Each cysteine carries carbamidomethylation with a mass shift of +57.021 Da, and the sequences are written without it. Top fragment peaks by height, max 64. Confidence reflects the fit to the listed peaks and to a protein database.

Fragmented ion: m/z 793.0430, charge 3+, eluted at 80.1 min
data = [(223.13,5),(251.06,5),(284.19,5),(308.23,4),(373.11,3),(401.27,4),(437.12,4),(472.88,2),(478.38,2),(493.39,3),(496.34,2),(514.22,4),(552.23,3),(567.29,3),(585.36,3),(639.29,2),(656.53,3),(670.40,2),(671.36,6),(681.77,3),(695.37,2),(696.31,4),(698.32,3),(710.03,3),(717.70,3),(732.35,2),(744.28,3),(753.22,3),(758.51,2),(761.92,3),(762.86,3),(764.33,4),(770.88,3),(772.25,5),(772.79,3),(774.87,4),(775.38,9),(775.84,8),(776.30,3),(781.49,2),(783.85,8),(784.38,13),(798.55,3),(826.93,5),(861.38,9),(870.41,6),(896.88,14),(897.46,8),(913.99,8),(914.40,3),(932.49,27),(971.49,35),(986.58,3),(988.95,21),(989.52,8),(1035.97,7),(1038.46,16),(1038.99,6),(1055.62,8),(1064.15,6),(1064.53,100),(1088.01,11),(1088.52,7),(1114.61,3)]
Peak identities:
- y6, 744.28
- y12^2+, 681.77
- y13^2+, 732.35
- y15^2+, 861.38
- y16^2+, 896.88
- y17^2+, 932.49
- y18^2+, 988.95
- y19^2+, 1038.46
- y20^2+, 1088.01
- b4, 401.27
- b5, 514.22
- b6, 585.36
- b7, 656.53
- b9, 914.40
- b3-18, 284.19
- b5-18, 496.34
Top hit: TTVVLAAEETGVGEEFPM(ox)SHEK (prob. 90%)
Elemental formula: C102H161N25O38S | Calculated monoisotopic mass: 2376.1155 Da | Precursor mass error: -3.5 ppm | Bonds covered: 9 of 21 | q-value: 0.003 | Residues the ladder does not order: G11-F16, P17-K22

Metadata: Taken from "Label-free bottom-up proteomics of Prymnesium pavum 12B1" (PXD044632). Species: Prymnesium parvum. Experimental condition: strain: 12B1; material: lyophilized cell pellet; extract: tryptic peptides (urea/SDS lysate). The protein sample was treated with trypsin for digestion. Fragmentation: CID; instrument: Orbitrap Fusion. Fragment tolerance: 0.5 m/z.